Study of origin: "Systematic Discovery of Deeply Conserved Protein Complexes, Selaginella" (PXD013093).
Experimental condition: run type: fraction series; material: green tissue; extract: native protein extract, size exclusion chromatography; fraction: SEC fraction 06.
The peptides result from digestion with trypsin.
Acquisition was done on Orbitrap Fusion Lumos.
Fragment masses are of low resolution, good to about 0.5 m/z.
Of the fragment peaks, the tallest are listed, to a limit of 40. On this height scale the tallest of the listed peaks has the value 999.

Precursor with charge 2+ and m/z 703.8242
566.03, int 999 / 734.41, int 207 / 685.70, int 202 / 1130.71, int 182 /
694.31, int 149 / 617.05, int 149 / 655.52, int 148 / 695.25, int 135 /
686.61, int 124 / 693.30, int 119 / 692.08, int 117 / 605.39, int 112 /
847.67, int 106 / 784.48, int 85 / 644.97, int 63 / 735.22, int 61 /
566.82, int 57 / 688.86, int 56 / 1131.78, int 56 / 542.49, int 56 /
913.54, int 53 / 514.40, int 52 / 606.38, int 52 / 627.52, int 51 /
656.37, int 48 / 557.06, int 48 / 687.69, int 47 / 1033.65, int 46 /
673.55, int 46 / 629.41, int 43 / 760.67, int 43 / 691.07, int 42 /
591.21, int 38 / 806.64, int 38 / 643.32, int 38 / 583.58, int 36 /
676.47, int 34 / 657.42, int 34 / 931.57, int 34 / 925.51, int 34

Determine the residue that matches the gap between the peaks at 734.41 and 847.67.
Gap of 113.26 observed, consistent with residue mass 113.08 for leucine or isoleucine (L/I).

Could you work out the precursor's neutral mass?
A neutral mass of 1405.634 Da follows from (m/z − 1.00728) × 2.

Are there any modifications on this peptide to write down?
No, none.

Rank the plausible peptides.
EFPWLEEWDR, confident, 99%

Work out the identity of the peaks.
[(542.49, "b4-H2O"), (566.03, "y8++"), (605.39, "y4"), (606.38, "y4 M+1"), (655.52, "b5-H2O"), (656.37, "b5-H2O M+1"), (673.55, "b5"), (734.41, "y5"), (735.22, "y5 M+1"), (784.48, "b6-H2O"), (847.67, "y6"), (913.54, "b7-H2O"), (931.57, "b7"), (1033.65, "y7"), (1130.71, "y8"), (1131.78, "y8 M+1")]

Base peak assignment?
m/z 566.03, ion y8++, the last 8 residues (PWLEEWDR), charge 2+.

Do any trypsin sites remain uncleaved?
No.

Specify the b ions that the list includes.
b5 and b7.

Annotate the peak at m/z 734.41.
The ion y5 gives the peak at m/z 734.41; it corresponds to the last 5 residues (EEWDR), charge 1+.